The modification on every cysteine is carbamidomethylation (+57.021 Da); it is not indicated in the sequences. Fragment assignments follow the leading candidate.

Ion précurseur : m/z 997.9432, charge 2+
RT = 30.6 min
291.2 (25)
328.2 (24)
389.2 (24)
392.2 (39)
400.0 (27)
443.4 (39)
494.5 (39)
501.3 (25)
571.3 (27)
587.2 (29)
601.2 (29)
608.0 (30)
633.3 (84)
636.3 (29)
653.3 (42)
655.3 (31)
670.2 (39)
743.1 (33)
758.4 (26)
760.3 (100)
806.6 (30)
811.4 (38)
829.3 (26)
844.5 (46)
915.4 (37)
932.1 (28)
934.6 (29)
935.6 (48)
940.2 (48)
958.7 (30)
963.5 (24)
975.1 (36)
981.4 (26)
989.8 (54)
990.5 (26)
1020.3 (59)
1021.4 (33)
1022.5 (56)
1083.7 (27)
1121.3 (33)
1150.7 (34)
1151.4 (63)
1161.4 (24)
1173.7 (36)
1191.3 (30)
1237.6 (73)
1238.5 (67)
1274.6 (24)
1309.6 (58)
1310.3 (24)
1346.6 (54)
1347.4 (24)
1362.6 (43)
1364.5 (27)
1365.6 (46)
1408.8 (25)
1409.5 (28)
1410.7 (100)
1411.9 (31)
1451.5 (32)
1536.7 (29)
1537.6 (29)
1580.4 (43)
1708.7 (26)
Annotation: 633.3 is y7, 1020.3 is y12, 1408.8 is y16, 1536.7 is y18, 587.2 is b7, 1362.6 is b16, 670.2 is b8-H2O, 829.3 is b10-NH3, 1274.6 is b15-NH3, 1021.4 is y12 isotope, 1537.6 is y18 isotope
Top candidate: ANASDGATASESGATASEGAAAK (low)

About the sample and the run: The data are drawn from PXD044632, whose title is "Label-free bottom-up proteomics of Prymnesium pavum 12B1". In terms of species, the sample is from Prymnesium parvum. Sample details: strain: 12B1; material: lyophilized cell pellet; extract: tryptic peptides (urea/SDS lysate). For digestion, trypsin was used. The fragmentation method was CID, and the measurements were made on Orbitrap Fusion. Expect fragment mass errors of up to 0.5 m/z.